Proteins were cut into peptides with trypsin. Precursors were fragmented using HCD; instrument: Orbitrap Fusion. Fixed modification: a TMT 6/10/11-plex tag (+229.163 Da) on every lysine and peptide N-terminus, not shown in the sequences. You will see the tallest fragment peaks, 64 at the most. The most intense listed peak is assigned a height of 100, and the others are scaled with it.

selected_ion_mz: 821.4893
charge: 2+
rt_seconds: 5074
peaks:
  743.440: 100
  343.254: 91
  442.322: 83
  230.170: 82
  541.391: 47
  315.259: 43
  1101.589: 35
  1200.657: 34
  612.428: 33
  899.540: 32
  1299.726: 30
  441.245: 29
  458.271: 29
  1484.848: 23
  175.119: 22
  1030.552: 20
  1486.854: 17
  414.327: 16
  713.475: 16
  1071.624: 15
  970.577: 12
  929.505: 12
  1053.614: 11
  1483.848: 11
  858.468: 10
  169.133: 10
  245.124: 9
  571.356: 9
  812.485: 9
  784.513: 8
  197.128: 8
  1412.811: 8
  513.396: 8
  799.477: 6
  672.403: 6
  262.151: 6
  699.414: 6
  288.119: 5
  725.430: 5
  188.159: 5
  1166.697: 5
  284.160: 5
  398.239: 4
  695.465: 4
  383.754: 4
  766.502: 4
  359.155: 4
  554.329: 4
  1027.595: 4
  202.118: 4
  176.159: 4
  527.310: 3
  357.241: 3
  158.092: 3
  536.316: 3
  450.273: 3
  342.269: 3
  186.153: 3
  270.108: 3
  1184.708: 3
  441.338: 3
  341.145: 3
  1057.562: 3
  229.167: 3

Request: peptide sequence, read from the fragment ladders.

The precursor is at m/z 821.4893, its charge is 2+, and its neutral mass is 1640.964 Da.

Here is the y series, read from the C-terminus and starting from water plus a proton (19.018):
y1 175.119: +156.101 = R
y2 262.151: +87.032 = S
y4 458.271: +196.120 = a gap that fits P + V (order open)
y5 571.356: +113.085 = L/I
y6 672.403: +101.047 = T
y7 743.440: +71.037 = A
y8 858.468: +115.028 = D
y9 929.505: +71.037 = A
y10 1030.552: +101.047 = T
y11 1101.589: +71.037 = A
y12 1200.657: +99.068 = V
y13 1299.726: +99.069 = V
Subtract the last y ion from the whole peptide (MH+): 342.25 = L/I with the terminal +229.16

The b series goes from the N-terminus, and its starting value is a proton (1.007):
b1 343.254: +342.247 = L/I with the terminal +229.16
b2 442.322: +99.068 = V
b3 541.391: +99.069 = V
b4 612.428: +71.037 = A
b5 713.475: +101.047 = T
b6 784.513: +71.038 = A
b7 899.540: +115.027 = D
b8 970.577: +71.037 = A
b9 1071.624: +101.047 = T
b10 1184.708: +113.084 = L/I

What the steps support is LVVATADATL[196.120 Da]SR; they leave the rest open. L stands for leucine or isoleucine, which have the same mass.

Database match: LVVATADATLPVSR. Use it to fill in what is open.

PV weighs 196.121, for the gap of 196.120.
The peptide's calculated mass is 1640.966 Da.

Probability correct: 0.99
Peak labels: {"y1-NH3": 158.092, "int(PV-CO)": 169.133, "y1": 175.119, "int(PV)": 197.128, "intact tag": 230.170, "y2-NH3": 245.124, "y2": 262.151, "int(TAD-H2O)": 270.108, "int(PVS)": 284.160, "int(TAD)": 288.119, "a1": 315.259, "b1": 343.254, "int(ATAD)": 359.155, "a2": 414.327, "y4-NH3": 441.245, "b2": 442.322, "y4": 458.271, "a3": 513.396, "b3": 541.391, "y5-NH3": 554.329, "y5": 571.356, "b4": 612.428, "y6": 672.403, "b5-H2O": 695.465, "b5": 713.475, "y7-H2O": 725.430, "y7": 743.440, "b6-H2O": 766.502, "b6": 784.513, "precursor-H2O++": 812.485, "y8": 858.468, "b7": 899.540, "y9": 929.505, "b8": 970.577, "y10": 1030.552, "b9-H2O": 1053.614, "b9": 1071.624, "y11": 1101.589, "b10-H2O": 1166.697, "b10": 1184.708, "y12": 1200.657, "y13": 1299.726}